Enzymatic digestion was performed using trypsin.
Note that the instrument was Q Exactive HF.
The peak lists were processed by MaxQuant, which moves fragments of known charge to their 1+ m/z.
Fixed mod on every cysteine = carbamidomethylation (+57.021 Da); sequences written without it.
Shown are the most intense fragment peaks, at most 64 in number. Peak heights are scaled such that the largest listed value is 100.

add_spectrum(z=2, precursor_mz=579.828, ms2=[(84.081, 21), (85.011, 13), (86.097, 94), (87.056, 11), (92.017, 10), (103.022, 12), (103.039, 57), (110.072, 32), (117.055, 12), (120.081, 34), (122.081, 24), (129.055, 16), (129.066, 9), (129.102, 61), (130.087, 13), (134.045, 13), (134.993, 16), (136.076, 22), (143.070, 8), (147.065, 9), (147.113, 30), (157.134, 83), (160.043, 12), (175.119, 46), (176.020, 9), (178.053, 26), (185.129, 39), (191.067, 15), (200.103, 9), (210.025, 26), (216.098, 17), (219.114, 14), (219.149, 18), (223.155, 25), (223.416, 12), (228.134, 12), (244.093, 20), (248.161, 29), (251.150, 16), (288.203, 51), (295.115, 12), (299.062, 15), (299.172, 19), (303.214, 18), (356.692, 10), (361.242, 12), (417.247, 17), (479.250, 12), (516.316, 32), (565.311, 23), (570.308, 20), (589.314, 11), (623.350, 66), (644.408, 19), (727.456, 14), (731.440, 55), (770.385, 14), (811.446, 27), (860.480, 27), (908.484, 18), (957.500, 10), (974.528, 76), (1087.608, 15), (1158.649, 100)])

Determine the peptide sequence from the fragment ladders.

The uncharged mass of the precursor at m/z 579.828 (2+) is 1157.641 Da.

y ladder as read from the C-terminus, with water plus a proton (19.018) as the base:
y1 175.119: +156.101 = R
y2 288.203: +113.084 = L/I
y3 417.247: +129.044 = E
y4 516.316: +99.069 = V
y5 644.408: +128.092 = K
y6 731.440: +87.032 = S
y7 860.480: +129.040 = E
y8 974.528: +114.048 = N
y9 1087.608: +113.080 = L/I
Going from the last y ion to the whole peptide (MH+): 71.04 = A

Series: b; read from: N-terminus; start: a proton (1.007):
b2 185.129: +184.122 = possibly A + L/I (order not shown)
b3 299.172: +114.043 = N

Assigned peptide ALNESKVEIR, theoretical mass 1157.640 Da. The steps do not tell L from I, so the letters chosen there are not shown by the ladders.

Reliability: 99%
Ion assignments: 84.081 (imm. K-NH3), 86.097 (imm. L/I), 87.056 (imm. N), 157.134 (a2), 175.119 (y1), 185.129 (b2), 288.203 (y2), 299.172 (b3), 417.247 (y3), 479.250 (y8-NH3(2+)), 516.316 (y4), 644.408 (y5), 731.440 (y6), 860.480 (y7), 957.500 (y8-NH3), 974.528 (y8), 1087.608 (y9), 1158.649 (precursor)